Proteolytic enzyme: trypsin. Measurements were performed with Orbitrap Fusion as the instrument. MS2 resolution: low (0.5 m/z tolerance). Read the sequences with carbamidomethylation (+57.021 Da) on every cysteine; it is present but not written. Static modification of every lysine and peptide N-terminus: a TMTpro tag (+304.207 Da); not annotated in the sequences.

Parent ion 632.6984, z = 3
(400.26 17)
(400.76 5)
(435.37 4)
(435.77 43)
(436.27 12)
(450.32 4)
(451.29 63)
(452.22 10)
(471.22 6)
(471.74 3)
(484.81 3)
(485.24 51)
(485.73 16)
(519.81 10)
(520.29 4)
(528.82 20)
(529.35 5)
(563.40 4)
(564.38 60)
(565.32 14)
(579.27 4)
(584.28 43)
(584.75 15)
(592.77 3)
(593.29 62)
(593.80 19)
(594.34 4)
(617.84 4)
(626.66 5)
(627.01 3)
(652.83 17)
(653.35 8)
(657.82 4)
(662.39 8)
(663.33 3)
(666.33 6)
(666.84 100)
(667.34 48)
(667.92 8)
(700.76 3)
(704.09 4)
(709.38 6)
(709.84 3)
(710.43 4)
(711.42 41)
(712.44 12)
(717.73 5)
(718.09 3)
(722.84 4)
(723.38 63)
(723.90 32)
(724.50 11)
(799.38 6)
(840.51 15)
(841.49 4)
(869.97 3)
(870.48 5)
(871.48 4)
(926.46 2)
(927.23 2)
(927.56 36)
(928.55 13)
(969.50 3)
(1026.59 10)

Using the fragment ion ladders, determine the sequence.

A neutral mass of 1895.073 Da follows from the precursor at m/z 632.6984 with charge 3+.

y ladder (C-terminus first), start = water + proton (19.018):
y1 451.29: +432.27 = K(+304.21)
y2 564.38: +113.09 = L/I
y3 711.42: +147.04 = F
y4 840.51: +129.09 = E
y5 927.56: +87.05 = S
y6 1026.59: +99.03 = V
Final y -> MH+: 869.49 = a gap, not read here

b series from the N-terminal end, starting value H+ (1.007):
b? 662.39: +661.38 = a gap, not read here
b? 799.38: +136.99 = H
b? 870.48: +71.10 = A
b? 969.50: +99.02 = V

From these steps alone: <gap 661.38>HAVSEFLK. Leu and Ile weigh the same, so both are written L.

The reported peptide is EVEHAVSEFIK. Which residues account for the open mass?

The gap of 661.38 is (tmtpro)-EVE, calculated 661.361.
The whole peptide comes to 1895.065 Da, against 1895.073 measured.

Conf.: almost certain, 99%
Assignments: 400.26 [b4++] | 435.77 [b5++] | 451.29 [y1+] | 452.22 [y1+ isotope] | 485.24 [b6++] | 519.81 [b7-H2O++] | 528.82 [b7++] | 564.38 [y2+] | 565.32 [y2+ isotope] | 584.28 [b8-H2O++] | 593.29 [b8++] | 617.84 [y8++] | 662.39 [b3+] | 663.33 [b3+ isotope] | 666.84 [b9++] | 711.42 [y3+] | 712.44 [y3+ isotope] | 723.38 [b10++] | 799.38 [b4+] | 840.51 [y4+] | 841.49 [y4+ isotope] | 870.48 [b5+] | 927.56 [y5+] | 928.55 [y5+ isotope] | 969.50 [b6+] | 1026.59 [y6+]